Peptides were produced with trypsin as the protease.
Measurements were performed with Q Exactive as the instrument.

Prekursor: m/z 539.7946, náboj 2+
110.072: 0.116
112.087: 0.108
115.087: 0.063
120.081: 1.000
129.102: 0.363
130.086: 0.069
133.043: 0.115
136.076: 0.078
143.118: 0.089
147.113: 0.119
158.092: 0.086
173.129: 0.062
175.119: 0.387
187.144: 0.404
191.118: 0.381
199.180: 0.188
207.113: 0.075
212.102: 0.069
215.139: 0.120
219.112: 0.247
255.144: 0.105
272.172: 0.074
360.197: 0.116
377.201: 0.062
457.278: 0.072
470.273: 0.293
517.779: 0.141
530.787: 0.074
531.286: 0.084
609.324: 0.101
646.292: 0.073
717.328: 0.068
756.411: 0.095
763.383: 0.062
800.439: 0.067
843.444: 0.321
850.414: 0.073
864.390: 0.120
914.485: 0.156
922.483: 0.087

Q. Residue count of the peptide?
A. The peptide has 9 residues.

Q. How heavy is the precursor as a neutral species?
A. Neutral mass = 2 × (m/z − 1.00728) = 1077.575 Da.

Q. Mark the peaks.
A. 112.087 [imm(R-NH3)], 120.081 [imm(F)], 158.092 [y1-NH3], 175.119 [y1], 191.118 [a2], 219.112 [b2], 255.144 [y2-NH3], 272.172 [y2], 470.273 [y4], 530.787 [precursor-H2O^2], 531.286 [precursor-NH3^2], 756.411 [y6-NH3], 843.444 [y7-NH3], 914.485 [y8-NH3]

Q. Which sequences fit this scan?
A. FASFRPTPR, 99%

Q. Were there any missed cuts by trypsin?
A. No missed cleavages.

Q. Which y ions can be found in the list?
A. y1, y2 and y4.

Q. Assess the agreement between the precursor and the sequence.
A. We calculate m/z 539.7933, so the error is +2.5 ppm.

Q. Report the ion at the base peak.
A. Ion imm(F) is the peak at m/z 120.081: the immonium ion of phenylalanine.